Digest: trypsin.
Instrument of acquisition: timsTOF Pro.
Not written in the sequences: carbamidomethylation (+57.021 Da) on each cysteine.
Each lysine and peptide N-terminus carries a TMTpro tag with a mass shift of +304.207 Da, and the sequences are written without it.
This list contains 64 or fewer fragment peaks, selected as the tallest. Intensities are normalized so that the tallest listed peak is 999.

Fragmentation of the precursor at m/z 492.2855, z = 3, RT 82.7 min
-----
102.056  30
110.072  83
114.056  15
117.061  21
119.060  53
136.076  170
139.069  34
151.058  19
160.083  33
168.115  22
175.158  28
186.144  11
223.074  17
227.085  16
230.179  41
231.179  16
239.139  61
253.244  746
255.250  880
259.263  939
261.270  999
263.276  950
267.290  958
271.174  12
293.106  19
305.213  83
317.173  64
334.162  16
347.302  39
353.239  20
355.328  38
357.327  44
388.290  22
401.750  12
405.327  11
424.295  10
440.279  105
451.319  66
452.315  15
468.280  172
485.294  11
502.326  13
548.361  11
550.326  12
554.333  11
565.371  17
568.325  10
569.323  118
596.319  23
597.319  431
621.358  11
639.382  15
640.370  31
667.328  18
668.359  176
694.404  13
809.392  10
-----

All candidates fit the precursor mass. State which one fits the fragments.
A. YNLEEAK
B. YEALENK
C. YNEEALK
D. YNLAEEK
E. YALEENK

The answer is B.

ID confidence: 0.98
Fragment assignments: 597.319 (b2); 668.359 (b3); 468.280 (b1); 136.076 (imm Y); 569.323 (a2); 440.279 (a1); 305.213 (cleaved tag); 451.319 (y1); 640.370 (a3); 102.056 (imm E); 565.371 (y2); 694.404 (y3)